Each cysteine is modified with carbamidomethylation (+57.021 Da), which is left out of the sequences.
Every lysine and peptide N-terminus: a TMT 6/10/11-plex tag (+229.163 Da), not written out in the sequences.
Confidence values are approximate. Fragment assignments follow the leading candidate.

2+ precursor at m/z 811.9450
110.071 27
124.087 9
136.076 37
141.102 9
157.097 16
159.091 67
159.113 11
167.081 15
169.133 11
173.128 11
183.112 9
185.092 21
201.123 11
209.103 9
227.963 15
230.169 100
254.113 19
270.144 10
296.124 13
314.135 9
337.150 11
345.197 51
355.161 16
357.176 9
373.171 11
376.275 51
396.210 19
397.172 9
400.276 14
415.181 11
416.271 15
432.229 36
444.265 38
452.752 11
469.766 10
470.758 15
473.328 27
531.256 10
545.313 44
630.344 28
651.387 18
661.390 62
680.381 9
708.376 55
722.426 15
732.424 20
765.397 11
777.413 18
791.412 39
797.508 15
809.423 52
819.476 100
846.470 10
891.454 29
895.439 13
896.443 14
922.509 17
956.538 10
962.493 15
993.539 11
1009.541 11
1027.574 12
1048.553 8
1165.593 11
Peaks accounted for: y1 = 376.275; y4 = 661.390; y5 = 732.424; y6 = 846.470; y7 = 993.539; b1 = 345.197; b2 = 444.265; b3 = 630.344; b4 = 777.413; b5 = 891.454; b6 = 962.493; a2 = 416.271; immonium W = 159.091; tag ion = 230.169
Top candidate: DVWFNAPGMK (prob. 0.99)
Elemental formula: C70[13C]8H117N15[15N]2O18S
Theoretical neutral mass: 1621.8692 Da
Precursor mass error: +3.8 ppm
Intensity explained: 36%
Backbone bonds with an ion: 7 of 9
Measured neutral mass: 1621.875 Da

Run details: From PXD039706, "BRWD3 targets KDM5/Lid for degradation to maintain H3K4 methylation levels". This sample is of Drosophila melanogaster origin. The protease used was trypsin. Recorded with HCD fragmentation (instrument: Orbitrap Fusion).